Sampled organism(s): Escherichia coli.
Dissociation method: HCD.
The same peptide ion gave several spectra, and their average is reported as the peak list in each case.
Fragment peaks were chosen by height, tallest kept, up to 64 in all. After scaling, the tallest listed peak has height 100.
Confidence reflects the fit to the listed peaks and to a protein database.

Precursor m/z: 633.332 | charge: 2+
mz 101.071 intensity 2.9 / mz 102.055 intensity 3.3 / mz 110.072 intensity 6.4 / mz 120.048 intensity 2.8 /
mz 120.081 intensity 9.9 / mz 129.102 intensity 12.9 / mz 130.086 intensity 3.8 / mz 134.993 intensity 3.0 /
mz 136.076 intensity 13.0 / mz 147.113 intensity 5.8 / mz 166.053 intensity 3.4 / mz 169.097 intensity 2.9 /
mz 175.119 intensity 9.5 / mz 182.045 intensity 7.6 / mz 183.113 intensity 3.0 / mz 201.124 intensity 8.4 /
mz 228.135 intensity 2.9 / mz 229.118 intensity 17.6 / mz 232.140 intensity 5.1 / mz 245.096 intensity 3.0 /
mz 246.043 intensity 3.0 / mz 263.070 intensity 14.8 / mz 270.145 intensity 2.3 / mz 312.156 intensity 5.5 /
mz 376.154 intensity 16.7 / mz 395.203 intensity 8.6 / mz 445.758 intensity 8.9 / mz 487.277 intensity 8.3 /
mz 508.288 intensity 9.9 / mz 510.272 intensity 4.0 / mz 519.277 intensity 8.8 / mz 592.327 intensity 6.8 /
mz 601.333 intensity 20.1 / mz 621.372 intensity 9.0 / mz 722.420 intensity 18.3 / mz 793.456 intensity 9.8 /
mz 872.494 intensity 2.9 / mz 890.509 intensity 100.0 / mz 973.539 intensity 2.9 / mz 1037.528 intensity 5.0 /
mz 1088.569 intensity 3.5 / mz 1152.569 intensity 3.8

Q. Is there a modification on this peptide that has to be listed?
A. Yes, oxidation on M3.

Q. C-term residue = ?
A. Arginine (R)

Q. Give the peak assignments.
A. 890.51 is y8, 601.33 is precursor-CH4SO 2+, 722.42 is y6, 229.12 is b2, 376.15 is b3, 263.07 is DM[Oxidation] internal, 136.08 is immonium Y, 508.29 is y4, 793.46 is y7, 175.12 is y1, 621.37 is y5, 445.76 is y8 2+, 519.28 is y9 2+, 395.20 is y3, 201.12 is a2, 487.28 is y9-CH4SO 2+, 312.16 is b3-CH4SO, 232.14 is y2, 510.27 is y9-H2O 2+, 1152.57 is y10, 1088.57 is y10-CH4SO, 245.10 is M[Oxidation]P internal, 169.10 is PA internal, 872.49 is y8-H2O, 973.54 is y9-CH4SO, 270.15 is PAT internal

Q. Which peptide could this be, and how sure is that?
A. IDM[Oxidation]PATLLYGR
Est. probability: 0.99